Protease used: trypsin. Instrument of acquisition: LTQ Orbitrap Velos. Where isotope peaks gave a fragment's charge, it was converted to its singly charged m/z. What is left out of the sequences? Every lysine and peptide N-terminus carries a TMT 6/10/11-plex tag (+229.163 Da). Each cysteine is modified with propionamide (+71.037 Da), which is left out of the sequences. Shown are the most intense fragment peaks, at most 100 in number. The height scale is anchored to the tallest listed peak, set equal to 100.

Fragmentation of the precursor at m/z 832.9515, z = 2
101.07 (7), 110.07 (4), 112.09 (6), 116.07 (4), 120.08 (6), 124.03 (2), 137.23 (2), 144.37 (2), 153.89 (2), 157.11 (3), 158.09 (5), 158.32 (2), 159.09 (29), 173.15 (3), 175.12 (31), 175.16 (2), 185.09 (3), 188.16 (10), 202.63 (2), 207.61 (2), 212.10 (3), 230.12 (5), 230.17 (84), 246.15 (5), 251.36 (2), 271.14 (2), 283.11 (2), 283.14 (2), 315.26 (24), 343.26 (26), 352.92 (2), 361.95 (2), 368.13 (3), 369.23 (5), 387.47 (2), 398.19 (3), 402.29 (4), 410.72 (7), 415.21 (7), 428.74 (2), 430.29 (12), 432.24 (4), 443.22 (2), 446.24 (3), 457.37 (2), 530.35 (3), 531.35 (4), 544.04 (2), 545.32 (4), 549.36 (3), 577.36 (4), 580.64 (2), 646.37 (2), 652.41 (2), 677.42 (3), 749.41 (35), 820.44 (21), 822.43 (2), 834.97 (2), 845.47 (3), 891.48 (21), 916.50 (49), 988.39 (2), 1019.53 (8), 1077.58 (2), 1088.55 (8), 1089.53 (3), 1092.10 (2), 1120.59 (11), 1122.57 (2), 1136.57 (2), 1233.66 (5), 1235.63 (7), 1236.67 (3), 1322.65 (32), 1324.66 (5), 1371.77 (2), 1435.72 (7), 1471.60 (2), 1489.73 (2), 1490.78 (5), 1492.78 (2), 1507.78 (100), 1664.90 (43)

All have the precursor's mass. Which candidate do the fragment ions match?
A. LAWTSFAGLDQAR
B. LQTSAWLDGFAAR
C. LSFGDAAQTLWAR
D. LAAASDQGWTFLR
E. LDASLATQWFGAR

Candidate C. Counting the matched b and y ions gives 5 for A, 7 for B, 20 for C, 4 for D and 6 for E.

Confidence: confident
Peak identities: y1 175.12; y2 246.15; y3 432.24; y4 545.32; y5 646.37; y7 845.47; y8 916.50; y10 1088.55; y11 1235.63; y12 1322.65; b1 343.26; b2 430.29; b3 577.36; b5 749.41; b6 820.44; b7 891.48; b8 1019.53; b9 1120.59; b10 1233.66; b12 1490.78; y1-NH3 158.09; y3-NH3 415.21; a1 315.26; a2 402.29; a3 549.36; precursor 1664.90; imm(Q) 101.07; imm(R-NH3) 112.09; imm(F) 120.08; imm(W) 159.09; whole tag 230.17